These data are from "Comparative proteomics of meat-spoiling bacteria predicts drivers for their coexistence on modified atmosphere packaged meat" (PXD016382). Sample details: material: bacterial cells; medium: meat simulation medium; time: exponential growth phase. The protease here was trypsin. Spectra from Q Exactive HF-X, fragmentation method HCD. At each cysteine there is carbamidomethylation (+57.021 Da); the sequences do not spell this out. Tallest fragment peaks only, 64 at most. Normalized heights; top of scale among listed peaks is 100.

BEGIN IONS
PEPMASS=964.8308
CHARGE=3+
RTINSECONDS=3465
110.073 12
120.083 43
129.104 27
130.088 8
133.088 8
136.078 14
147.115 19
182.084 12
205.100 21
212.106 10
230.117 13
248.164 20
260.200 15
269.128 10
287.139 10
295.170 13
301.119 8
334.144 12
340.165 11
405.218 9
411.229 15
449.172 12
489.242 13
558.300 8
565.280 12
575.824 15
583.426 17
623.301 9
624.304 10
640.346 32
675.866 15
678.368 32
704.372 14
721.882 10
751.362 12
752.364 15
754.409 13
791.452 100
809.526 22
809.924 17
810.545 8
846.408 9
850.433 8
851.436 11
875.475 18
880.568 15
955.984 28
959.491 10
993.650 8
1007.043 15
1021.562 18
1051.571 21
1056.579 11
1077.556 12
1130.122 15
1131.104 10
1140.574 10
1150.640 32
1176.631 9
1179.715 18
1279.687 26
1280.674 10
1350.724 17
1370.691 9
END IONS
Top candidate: FGEN(deam)GQFVDDDNFVKGEIAPEPLIIK
Confidence: 0.85
Theoretical neutral mass: 2891.4229 Da | Precursor mass error: +16.5 ppm | Bond coverage: 13 of 25 | Protein: Class I SAM-dependent rRNA methyltransferase (rlmI, A0A1D2K448) | Residues: 155-180 | Precursor neutral mass: 2891.471 Da | Order not fixed by the main ion series: F1-G2, G5-Q6, D9-K15, G16-E17, P20-E21, P22-I24
Peak annotations: 147.115: y1, 260.200: y2, 583.426: y5, 809.526: y7, 880.568: y8, 993.650: y9, 1179.715: y11, 1007.043: y18++, 1056.579: y19++, 1130.122: y20++, 205.100: b2, 334.144: b3, 449.172: b4, 129.104: y1-H2O, 130.088: y1-NH3, 301.119: internal N(deam)GQ, 411.229: internal EIAP, 120.083: F immonium